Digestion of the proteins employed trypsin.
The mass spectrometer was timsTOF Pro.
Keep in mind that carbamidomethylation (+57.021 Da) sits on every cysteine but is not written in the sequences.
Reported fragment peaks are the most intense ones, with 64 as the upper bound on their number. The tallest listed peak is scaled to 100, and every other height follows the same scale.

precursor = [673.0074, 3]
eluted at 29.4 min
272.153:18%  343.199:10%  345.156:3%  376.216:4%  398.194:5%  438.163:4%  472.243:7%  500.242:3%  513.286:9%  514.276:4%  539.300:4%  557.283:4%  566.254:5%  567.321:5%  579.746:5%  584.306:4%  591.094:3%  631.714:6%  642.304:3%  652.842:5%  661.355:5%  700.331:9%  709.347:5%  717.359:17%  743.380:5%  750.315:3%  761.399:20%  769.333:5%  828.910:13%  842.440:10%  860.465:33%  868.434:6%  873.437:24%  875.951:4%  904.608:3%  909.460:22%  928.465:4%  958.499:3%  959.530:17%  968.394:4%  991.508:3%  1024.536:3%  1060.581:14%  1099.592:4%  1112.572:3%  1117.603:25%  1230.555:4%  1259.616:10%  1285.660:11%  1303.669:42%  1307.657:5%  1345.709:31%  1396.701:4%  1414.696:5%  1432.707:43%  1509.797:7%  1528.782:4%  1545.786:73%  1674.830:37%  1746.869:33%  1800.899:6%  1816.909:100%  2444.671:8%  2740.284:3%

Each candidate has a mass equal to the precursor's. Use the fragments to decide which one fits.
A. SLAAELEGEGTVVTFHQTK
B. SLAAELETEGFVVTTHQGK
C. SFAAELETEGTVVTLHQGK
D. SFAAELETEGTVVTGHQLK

Choice A (SLAAELEGEGTVVTFHQTK).

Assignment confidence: 0.99
Fragment ions: 376.216 y3; 513.286 y4; 761.399 y6; 860.465 y7; 959.530 y8; 1060.581 y9; 1117.603 y10; 1303.669 y12; 1432.707 y13; 1545.786 y14; 1674.830 y15; 873.437 y16++; 1816.909 y17; 343.199 b4; 472.243 b5; 743.380 y6-H2O; 842.440 y7-H2O; 1099.592 y10-H2O; 1285.660 y12-H2O; 1414.696 y13-H2O; 1528.782 y14-NH3; 828.910 y15-H2O++; 567.321 b6-H2O